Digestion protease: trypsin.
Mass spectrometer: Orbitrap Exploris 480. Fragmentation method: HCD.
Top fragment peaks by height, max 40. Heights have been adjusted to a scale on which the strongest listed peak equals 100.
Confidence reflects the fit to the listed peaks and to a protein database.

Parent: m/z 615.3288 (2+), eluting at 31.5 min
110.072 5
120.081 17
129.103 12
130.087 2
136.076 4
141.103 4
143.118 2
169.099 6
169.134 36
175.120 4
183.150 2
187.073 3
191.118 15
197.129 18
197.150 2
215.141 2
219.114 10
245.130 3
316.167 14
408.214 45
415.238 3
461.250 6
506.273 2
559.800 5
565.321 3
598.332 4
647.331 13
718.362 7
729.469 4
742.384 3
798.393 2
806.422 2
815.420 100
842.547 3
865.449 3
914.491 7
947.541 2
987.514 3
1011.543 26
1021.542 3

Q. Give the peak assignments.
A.
m/z 120.08: immonium F
m/z 141.10: internal-PA-CO
m/z 169.10: internal-PA
m/z 169.13: internal-PV-CO
m/z 175.12: y1
m/z 191.12: a2
m/z 197.13: internal-PV
m/z 219.11: b2
m/z 245.13: internal-FP
m/z 316.17: b3
m/z 408.21: y7++
m/z 415.24: b4
m/z 461.25: y4
m/z 506.27: y9++
m/z 565.32: b6-H2O
m/z 647.33: y5
m/z 718.36: y6
m/z 798.39: y7-NH3
m/z 815.42: y7
m/z 914.49: y8
m/z 1011.54: y9

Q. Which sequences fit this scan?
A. AFPVPAWGQTR, confident

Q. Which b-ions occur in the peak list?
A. b2, b3 and b4.

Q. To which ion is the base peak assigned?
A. The signal at m/z 815.420 is annotated y7: the last 7 residues (PAWGQTR), charge 1+.

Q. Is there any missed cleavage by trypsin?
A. Missed cleavages: none.

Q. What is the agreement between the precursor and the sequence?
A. The theoretical m/z is 615.3249, which gives an error of +6.3 ppm.